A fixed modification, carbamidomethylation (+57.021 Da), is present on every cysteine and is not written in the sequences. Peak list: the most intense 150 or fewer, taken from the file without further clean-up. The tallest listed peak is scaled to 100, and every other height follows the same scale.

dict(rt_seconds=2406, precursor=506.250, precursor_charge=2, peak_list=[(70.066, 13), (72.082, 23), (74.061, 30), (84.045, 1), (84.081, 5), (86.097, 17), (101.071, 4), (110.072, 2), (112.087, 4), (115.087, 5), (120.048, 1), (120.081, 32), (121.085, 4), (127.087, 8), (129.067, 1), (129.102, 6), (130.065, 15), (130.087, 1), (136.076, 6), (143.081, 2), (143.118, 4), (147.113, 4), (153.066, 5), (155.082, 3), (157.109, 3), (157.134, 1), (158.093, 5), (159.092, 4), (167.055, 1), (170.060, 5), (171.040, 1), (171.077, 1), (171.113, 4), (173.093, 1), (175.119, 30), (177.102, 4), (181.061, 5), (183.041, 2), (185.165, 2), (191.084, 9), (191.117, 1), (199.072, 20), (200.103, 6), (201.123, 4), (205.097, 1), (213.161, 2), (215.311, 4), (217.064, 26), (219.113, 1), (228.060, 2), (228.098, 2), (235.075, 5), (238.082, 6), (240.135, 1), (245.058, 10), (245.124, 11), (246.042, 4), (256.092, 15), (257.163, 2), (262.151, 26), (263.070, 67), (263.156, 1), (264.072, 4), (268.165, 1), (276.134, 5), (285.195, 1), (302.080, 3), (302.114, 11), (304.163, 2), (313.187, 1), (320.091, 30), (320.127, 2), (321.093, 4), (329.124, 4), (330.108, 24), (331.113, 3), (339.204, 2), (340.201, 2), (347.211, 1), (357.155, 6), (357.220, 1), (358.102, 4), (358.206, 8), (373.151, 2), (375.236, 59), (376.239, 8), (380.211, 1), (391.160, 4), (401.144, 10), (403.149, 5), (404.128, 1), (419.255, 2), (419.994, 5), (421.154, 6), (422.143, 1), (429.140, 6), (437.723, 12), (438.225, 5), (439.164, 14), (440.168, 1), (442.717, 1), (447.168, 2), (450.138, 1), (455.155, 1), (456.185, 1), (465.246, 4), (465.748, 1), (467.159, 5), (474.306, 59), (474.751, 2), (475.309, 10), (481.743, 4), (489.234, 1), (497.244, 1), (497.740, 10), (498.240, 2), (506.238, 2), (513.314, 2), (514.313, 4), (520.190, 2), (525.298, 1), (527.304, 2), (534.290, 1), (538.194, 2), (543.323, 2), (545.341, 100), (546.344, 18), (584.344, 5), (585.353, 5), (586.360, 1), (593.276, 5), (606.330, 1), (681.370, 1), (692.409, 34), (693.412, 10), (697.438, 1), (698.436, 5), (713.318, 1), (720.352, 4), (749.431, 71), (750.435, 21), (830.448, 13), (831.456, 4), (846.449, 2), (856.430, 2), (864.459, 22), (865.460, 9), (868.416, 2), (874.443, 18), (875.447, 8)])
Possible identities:
* M[Oxidation]DGFAVLSR	99%
Calculated mass: 1010.4855 Da
Explained intensity: 66%
Backbone bonds with an ion: 8 of 8
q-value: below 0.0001
Protein match: Two-component system response regulator (FRAAL6583, Q0RBI0)
Precursor neutral mass: 1010.485 Da
Peaks accounted for: 72.082 (V immonium); 86.097 (L/I immonium); 112.087 (R-NH3 immonium); 120.048 (a1); 120.081 (F immonium); 121.085 (F immonium iso1); 143.118 (int. AV-CO); 157.109 (y1-H2O); 158.093 (y1-NH3); 171.113 (int. AV); 175.119 (y1); 177.102 (int. GF-CO); 185.165 (int. VL-CO); 191.117 (int. FA-CO); 199.072 (b2-CH4SO); 201.123 (int. LS); 205.097 (int. GF); 213.161 (int. VL); 219.113 (int. FA); 235.075 (a2); 245.058 (b2-H2O); 245.124 (y2-NH3); 256.092 (b3-CH4SO); 262.151 (y2); 263.070 (b2); 263.156 (y2 iso1); 264.072 (b2 iso1); 276.134 (int. GFA); 302.080 (b3-H2O); 320.091 (b3); 320.127 (int. DGF); 321.093 (b3 iso1); 358.206 (y3-NH3); 375.236 (y3); 376.239 (y3 iso1); 391.160 (int. DGFA); 439.164 (a4); 440.168 (a4 iso1); 467.159 (b4); 474.306 (y4); 475.309 (y4 iso1); 497.244 (parent-H2O²⁺); 497.740 (parent-NH3²⁺); 498.240 (parent-NH3²⁺ iso1); 520.190 (b5-H2O); 538.194 (b5); 545.341 (y5); 546.344 (y5 iso1); 692.409 (y6); 693.412 (y6 iso1); 749.431 (y7); 750.435 (y7 iso1); 846.449 (y8-H2O); 864.459 (y8); 865.460 (y8 iso1)

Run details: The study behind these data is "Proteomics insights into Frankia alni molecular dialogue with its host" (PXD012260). The sample was taken from Frankia alni ACN14a. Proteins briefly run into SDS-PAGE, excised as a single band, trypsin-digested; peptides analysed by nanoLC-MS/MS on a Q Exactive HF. Experimental condition: strain: ACN14a. Enzymatic digestion was performed using trypsin.